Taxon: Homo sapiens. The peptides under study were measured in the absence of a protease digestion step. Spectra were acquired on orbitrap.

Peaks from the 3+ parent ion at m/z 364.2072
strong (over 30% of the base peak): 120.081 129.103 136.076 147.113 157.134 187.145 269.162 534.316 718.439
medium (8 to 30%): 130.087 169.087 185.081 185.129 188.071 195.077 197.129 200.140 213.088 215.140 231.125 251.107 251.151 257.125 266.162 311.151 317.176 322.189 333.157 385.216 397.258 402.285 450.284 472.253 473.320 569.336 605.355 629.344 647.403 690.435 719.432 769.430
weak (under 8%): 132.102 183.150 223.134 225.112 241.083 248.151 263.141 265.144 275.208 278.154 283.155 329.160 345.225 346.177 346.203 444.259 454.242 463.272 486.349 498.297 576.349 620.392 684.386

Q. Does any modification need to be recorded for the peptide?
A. No reportable modification.

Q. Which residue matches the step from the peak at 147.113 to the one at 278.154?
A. The gap amounts to 131.041; the matching residue is methionine (M) at residue mass 131.040.

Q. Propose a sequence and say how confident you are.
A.
- ALHKYSLMK 0.99

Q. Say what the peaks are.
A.
y1	147.113
y2	278.154
y6	769.430
y6^2	385.216
b2	185.129
b3	322.189
b4	450.284
y1-H2O	129.103
y1-NH3	130.087
y4-NH3^2	231.125
a2	157.134
Y immonium	136.076